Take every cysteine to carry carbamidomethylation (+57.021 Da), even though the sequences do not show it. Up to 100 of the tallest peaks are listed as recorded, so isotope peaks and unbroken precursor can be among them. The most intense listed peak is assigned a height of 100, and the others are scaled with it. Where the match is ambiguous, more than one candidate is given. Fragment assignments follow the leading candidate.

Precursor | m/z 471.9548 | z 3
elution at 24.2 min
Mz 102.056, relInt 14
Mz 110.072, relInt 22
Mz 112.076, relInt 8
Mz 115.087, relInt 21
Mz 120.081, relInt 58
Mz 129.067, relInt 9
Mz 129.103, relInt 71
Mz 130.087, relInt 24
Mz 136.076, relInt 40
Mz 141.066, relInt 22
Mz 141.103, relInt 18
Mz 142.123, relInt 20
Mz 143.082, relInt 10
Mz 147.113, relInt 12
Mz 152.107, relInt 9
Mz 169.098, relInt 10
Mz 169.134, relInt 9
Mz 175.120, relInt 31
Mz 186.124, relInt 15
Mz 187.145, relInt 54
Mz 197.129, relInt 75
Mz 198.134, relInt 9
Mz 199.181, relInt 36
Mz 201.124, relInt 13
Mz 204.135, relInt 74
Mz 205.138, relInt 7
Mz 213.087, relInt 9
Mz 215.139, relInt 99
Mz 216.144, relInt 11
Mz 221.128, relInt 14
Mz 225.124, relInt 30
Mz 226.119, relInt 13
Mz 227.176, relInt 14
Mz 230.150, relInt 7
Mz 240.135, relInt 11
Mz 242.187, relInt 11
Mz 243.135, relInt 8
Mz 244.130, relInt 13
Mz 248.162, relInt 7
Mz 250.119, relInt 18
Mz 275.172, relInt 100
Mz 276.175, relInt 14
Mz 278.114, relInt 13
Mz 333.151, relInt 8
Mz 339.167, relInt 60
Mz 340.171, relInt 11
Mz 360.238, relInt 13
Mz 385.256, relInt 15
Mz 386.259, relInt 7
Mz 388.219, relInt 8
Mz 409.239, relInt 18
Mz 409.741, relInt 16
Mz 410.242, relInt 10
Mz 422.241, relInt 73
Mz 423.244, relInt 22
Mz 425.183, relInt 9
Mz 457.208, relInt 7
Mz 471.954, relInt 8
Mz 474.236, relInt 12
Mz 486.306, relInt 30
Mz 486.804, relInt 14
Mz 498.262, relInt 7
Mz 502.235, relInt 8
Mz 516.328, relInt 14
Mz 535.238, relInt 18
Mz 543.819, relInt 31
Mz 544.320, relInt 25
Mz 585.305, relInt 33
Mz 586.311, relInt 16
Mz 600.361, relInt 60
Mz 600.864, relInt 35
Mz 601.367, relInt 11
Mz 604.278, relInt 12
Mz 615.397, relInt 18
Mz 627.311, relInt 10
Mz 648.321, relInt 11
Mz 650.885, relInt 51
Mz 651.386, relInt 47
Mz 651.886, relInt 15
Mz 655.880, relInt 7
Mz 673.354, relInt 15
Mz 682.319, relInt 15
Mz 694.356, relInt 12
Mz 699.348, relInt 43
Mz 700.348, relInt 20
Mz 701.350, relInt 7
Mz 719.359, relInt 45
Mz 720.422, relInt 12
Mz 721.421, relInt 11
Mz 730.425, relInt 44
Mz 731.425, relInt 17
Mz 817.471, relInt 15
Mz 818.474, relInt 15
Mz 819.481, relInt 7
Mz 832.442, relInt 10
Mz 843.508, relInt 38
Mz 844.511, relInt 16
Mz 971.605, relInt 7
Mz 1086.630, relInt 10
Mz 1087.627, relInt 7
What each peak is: 175.120 (y1) | 152.107 (y2^2) | 360.238 (y3) | 516.328 (y4) | 615.397 (y5) | 730.425 (y6) | 843.508 (y7) | 971.605 (y8) | 486.306 (y8^2) | 1086.630 (y9) | 543.819 (y9^2) | 600.361 (y10^2) | 650.885 (y11^2) | 215.139 (b2) | 197.129 (b2-H2O) | 187.145 (a2) | 471.954 (p^3) | 198.134 (b2-H2O 13C) | 216.144 (b2 13C) | 486.804 (y8^2 13C) | 544.320 (y9^2 13C) | 600.864 (y10^2 13C) | 601.367 (y10^2 13C2) | 651.386 (y11^2 13C) | 651.886 (y11^2 13C2) | 731.425 (y6 13C) | 844.511 (y7 13C) | 1087.627 (y9 13C)
Assignment: LTLDKLDVRGKR
Probability: 0.90
Modifications: none; Calculated monoisotopic mass: 1412.8463 Da; Error: -2.7 ppm; Intensity explained: 36%

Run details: Source organism: Homo sapiens. The sample: material: macrophage secretome; strain: primary macrophages; method: LC-MS/MS, Q Exactive. Proteins were digested with trypsin. Peptide fragmentation: HCD.